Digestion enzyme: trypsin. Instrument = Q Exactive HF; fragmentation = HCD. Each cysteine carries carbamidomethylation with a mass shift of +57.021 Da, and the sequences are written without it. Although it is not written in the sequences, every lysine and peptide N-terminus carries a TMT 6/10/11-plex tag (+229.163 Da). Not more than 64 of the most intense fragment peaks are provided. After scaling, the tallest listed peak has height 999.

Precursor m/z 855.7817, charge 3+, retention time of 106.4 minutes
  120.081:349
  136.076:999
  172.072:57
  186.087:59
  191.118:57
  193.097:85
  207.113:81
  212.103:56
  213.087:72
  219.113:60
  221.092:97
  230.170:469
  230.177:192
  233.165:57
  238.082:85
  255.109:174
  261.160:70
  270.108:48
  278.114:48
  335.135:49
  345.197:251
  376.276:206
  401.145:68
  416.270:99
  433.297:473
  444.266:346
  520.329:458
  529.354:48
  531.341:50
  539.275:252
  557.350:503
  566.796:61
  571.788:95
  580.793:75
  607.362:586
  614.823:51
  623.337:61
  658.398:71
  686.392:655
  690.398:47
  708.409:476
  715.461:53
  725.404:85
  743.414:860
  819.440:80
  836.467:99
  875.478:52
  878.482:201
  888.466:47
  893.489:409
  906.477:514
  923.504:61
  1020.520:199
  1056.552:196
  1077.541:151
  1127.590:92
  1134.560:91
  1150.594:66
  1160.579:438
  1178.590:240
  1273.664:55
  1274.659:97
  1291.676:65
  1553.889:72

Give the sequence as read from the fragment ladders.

For the precursor at m/z 855.7817 in charge state 3+, the neutral mass is 2564.323 Da.

We read the y series from the C-terminus, starting from water plus a proton (19.018):
y1 376.276: +357.258 = K(+229.16)
y2 433.297: +57.021 = G
y3 520.329: +87.032 = S
y4 607.362: +87.033 = S
y5 708.409: +101.047 = T
y6 836.467: +128.058 = Q
y7 893.489: +57.022 = G
y8 1056.552: +163.063 = Y
y9 1127.590: +71.038 = A
y10 1274.659: +147.069 = F
Remaining mass between the last y ion and MH+: 1290.67 = unidentified residues

b-ion ladder, read starting at the N-terminus, from a single proton (1.007):
b1 345.197: +344.190 = D with the terminal +229.16
b2 444.266: +99.069 = V
b3 557.350: +113.084 = L/I
b4 686.392: +129.042 = E
b5 743.414: +57.022 = G
b6 906.477: +163.063 = Y
b7 1020.520: +114.043 = N
b8 1077.541: +57.021 = G
b9 1178.590: +101.049 = T
b10 1291.676: +113.086 = L/I

For the matched peptide, DVLEGYNGTIFAYGQTSSGK, the calculated mass is 2564.316 Da. Caveat: nothing in these steps tells L from I.

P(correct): 0.99
Fragment matches:
mz,ion
136.076,imm(Y)
743.414,b5
686.392,b4
607.362,y4
906.477,b6
557.350,b3
708.409,y5
433.297,y2
230.170,cleaved tag
520.329,y3
1160.579,b9-H2O
893.489,y7
120.081,imm(F)
444.266,b2
345.197,b1
1178.590,b9
376.276,y1
878.482,a6
1020.520,b7
1056.552,y8
1077.541,b8
416.270,a2
836.467,y6
221.092,GY internal
1274.659,y10
1127.590,y9
193.097,GY-CO internal
725.404,b5-H2O
819.440,y6-NH3
658.398,a4
261.160,IF internal
1150.594,a9
1291.676,b10
219.113,FA internal
186.087,GQ internal
191.118,FA-CO internal
172.072,NG internal
233.165,IF-CO internal
1273.664,b10-H2O
875.478,y7-H2O
335.135,GYN internal
278.114,YN internal
529.354,a3
888.466,b6-H2O
690.398,y5-H2O